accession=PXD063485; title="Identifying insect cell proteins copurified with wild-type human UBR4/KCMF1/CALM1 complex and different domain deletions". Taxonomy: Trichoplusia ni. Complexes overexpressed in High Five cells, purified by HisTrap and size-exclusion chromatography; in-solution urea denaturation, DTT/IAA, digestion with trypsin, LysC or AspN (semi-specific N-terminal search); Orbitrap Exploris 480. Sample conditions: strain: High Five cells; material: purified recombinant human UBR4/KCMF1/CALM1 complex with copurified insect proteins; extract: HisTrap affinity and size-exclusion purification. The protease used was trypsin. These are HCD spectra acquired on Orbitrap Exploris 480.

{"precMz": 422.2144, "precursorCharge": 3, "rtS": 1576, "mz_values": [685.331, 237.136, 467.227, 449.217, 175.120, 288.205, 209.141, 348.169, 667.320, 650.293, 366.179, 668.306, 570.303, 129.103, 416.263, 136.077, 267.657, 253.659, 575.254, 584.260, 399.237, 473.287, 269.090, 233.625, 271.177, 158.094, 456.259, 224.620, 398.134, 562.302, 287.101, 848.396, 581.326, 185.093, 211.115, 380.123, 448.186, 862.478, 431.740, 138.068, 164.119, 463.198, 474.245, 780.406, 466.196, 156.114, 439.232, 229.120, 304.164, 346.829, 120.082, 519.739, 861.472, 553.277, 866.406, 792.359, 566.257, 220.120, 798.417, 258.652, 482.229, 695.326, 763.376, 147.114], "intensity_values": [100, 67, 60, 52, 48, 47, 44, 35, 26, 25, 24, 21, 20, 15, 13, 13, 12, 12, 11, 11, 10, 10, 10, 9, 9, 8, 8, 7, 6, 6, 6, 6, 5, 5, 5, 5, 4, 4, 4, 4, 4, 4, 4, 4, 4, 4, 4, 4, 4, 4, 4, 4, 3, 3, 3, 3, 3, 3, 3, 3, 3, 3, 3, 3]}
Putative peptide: HVETLDD(-h2o)GQLR
Probability: 0.80
Not ruled out: HVETLD(-h2o)DGQLR [0.05]
Precursor neutral mass: 1263.621 Da
Ion assignments (top candidate):
175.120 → y1
288.205 → y2
416.263 → y3
473.287 → y4
570.303 → y5
685.331 → y6
798.417 → y7
237.136 → b2
366.179 → b3
467.227 → b4
792.359 → b7
158.094 → y1-NH3
271.177 → y2-NH3
399.237 → y3-NH3
456.259 → y4-NH3
553.277 → y5-NH3
667.320 → y6-H2O
668.306 → y6-NH3
780.406 → y7-H2O
449.217 → b4-H2O
562.302 → b5-H2O
209.141 → a2
439.232 → a4
229.120 → int VE
398.134 → int DD(-h2o)GQ